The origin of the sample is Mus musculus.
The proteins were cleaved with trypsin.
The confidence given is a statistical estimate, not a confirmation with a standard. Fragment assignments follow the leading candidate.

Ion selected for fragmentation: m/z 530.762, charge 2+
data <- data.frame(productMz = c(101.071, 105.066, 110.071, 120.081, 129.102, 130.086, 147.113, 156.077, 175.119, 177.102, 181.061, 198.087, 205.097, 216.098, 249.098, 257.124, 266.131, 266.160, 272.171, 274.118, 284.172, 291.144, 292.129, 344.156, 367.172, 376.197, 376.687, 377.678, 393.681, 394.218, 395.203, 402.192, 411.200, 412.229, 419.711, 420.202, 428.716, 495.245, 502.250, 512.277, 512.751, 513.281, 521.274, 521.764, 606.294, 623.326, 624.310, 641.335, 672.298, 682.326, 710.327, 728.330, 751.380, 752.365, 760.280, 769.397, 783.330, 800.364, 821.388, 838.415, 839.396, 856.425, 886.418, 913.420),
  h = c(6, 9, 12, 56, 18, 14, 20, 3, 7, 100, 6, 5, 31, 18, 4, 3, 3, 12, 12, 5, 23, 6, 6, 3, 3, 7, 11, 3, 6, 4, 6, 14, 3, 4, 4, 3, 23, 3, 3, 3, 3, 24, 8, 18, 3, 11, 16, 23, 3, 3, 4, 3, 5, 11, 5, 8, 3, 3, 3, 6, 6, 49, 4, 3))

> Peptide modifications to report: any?
No, nothing to report.

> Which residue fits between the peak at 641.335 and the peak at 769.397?
They sit 128.062 apart, and that matches glutamine (Q) (residue mass 128.059).

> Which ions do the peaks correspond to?
- imm Q, 101.071
- imm H, 110.071
- imm F, 120.081
- y1-H2O, 129.102
- y1-NH3, 130.086
- y1, 147.113
- a2, 177.102
- int. SQ-H2O, 198.087
- b2, 205.097
- int. SQ, 216.098
- int. QQ, 257.124
- y2-H2O, 266.160
- b3-H2O, 274.118
- y2, 284.172
- b3, 292.129
- int. SQQ, 344.156
- int. TQH, 367.172
- y6-H2O^2, 376.197
- y6-NH3^2, 376.687
- y3-H2O, 394.218
- y3-NH3, 395.203
- y3, 412.229
- y7-H2O^2, 419.711
- y7-NH3^2, 420.202
- y7^2, 428.716
- y8^2, 502.250
- y4, 513.281
- y5-H2O, 623.326
- y5-NH3, 624.310
- y5, 641.335
- y6-H2O, 751.380
- y6-NH3, 752.365
- y6, 769.397
- y7-H2O, 838.415
- y7-NH3, 839.396
- y7, 856.425

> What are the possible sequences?
GFSQQTQHK
Estimated confidence: confident